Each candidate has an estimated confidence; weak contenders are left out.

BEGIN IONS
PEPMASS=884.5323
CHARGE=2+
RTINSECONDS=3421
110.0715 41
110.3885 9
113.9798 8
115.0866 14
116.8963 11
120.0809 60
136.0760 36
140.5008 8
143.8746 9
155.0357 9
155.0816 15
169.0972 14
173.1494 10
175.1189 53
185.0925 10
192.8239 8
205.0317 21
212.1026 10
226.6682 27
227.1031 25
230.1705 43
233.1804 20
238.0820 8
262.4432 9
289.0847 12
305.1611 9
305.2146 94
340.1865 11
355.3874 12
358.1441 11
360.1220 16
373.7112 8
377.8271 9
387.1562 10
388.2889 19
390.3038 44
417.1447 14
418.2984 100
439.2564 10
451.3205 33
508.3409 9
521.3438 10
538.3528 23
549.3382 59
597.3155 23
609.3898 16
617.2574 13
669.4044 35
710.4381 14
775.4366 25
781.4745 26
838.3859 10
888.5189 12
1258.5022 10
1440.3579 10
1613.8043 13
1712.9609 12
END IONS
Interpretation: [+304.2071]-LMPEIVATASK[+304.2071] (confidence 0.99)
Modifications: a TMTpro tag on the N-terminus and a TMTpro tag on K11
Molecular formula: C67[13C]14H140N14[15N]4O22S
Precursor error: +2.2 ppm
Explained intensity: 40%
Cleavages seen: 9 of 10
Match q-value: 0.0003
Organism: Homo sapiens
Precursor neutral mass: 1767.050 Da
Ion assignments: 451.3205 is y1 | 538.3528 is y2 | 609.3898 is y3 | 710.4381 is y4 | 781.4745 is y5 | 418.2984 is b1 | 549.3382 is b2 | 775.4366 is b4 | 888.5189 is b5 | 390.3038 is a1 | 521.3438 is a2 | 340.1865 is PEI internal | 358.1441 is MPE internal | 439.2564 is PEIV internal | 305.2146 is tag ion

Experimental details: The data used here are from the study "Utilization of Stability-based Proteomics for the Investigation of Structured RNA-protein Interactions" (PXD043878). The sample was obtained from Homo sapiens. Sample conditions: strain: LNCaP; material: nuclear lysate. Protease for the digest: trypsin. Fragmentation by HCD; spectra measured on Orbitrap Exploris 480.